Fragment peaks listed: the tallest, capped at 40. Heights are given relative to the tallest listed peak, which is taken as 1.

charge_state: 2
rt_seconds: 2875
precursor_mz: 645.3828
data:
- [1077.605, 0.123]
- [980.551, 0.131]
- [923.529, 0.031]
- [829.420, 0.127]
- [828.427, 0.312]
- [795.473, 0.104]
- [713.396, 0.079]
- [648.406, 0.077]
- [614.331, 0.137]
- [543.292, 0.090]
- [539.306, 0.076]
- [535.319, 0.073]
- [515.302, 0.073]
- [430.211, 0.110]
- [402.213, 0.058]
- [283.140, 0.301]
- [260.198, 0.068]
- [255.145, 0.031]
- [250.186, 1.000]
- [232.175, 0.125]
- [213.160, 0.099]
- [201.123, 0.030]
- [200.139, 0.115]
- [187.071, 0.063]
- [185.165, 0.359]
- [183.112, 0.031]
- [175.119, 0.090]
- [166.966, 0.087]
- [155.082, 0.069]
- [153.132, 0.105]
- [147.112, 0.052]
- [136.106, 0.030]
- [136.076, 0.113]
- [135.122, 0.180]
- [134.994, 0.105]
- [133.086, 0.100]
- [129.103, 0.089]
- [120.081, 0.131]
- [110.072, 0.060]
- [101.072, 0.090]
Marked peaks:
* 101.072 = imm(Q)
* 120.081 = imm(F)
* 135.122 = y1-H2O
* 136.106 = y1-NH3
* 153.132 = y1
* 155.082 = int. PG
* 185.165 = a2
* 213.160 = b2
* 232.175 = y2-H2O
* 250.186 = y2
* 283.140 = int. PGQ
* 430.211 = int. PGQF
* 535.319 = y5
* 539.306 = y10 2+
* 543.292 = int. PGQFL
* 614.331 = int. PGQFLA
* 648.406 = y6
* 795.473 = y7
* 923.529 = y8
* 980.551 = y9
* 1077.605 = y10
Proposed peptide: IVPGQFLAVDPK[Label:13C(6)]
ID confidence: very strong, 99%
PTMs: a heavy SILAC label on K12
Observed mass: 1288.751 Da

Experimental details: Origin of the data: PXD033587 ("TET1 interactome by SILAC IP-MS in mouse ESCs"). The sample was obtained from Mus musculus. Experimental condition: material: embryonic stem cells; silac mix: Tet1 FLAG IP (light) vs empty vector IP (heavy). Enzyme used for proteolysis: trypsin. Fragmentation by HCD; spectra measured on LTQ Orbitrap Velos.